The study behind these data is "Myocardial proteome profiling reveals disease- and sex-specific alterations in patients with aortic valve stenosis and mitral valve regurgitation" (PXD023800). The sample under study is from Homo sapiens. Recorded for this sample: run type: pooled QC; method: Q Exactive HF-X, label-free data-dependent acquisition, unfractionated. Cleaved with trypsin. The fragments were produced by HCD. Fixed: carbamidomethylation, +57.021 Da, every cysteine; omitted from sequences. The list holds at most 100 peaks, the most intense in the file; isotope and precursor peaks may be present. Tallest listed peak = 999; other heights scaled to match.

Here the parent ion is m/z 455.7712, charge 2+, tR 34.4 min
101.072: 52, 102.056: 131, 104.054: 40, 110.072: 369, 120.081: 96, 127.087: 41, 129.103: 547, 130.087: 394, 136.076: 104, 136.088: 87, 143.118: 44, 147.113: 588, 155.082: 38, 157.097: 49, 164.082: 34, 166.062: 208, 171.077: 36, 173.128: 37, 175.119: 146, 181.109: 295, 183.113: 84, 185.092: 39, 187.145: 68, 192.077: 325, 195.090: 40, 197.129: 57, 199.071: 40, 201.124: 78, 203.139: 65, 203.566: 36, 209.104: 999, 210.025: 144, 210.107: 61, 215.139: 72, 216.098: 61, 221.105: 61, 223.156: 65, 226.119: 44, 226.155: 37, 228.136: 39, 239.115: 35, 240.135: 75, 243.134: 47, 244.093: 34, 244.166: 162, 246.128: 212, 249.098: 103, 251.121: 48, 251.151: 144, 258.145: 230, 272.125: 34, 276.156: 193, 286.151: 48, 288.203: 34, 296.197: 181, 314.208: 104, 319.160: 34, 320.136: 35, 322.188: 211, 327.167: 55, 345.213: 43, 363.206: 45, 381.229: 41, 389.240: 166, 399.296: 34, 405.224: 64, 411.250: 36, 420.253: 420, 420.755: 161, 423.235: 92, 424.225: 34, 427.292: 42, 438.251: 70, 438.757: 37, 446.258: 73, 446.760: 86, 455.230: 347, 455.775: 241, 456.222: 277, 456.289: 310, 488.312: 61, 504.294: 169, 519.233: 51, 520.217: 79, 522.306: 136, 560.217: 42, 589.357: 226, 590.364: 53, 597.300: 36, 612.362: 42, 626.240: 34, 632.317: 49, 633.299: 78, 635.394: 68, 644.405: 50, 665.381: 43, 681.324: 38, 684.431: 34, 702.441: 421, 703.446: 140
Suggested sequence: AHLTVIEK (99%)
Formula: C41H71N11O12
Theoretical neutral mass: 909.5284 Da
Precursor error: -0.6 ppm
Bonds covered: 7 of 7
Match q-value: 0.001
Protein's organism: Homo sapiens
Observed mass: 909.528 Da
Peptide ends: one end was not made by the enzyme
Annotation: 102.056 [imm E], 110.072 [imm H], 129.103 [y1-18], 130.087 [y1-17], 147.113 [y1], 173.128 [int(TV-28)], 181.109 [a2], 183.113 [int(TV-18)], 187.145 [int(LT-28)], 197.129 [int(LT-18)], 201.124 [int(TV)], 209.104 [b2], 210.107 [b2+i], 215.139 [int(LT)], 223.156 [int(HL-28)], 243.134 [int(IE)], 251.151 [int(HL)], 258.145 [y2-18], 276.156 [y2], 296.197 [int(LTV-18)], 314.208 [int(LTV)], 322.188 [b3], 389.240 [y3], 405.224 [b4-18], 411.250 [y7-18^2], 420.253 [y7^2], 420.755 [y7^2+i], 423.235 [b4], 427.292 [int(LTVI)], 455.775 [precursor^2], 488.312 [y4], 504.294 [b5-18], 522.306 [b5], 589.357 [y5], 590.364 [y5+i], 635.394 [b6], 684.431 [y6-18], 702.441 [y6], 703.446 [y6+i]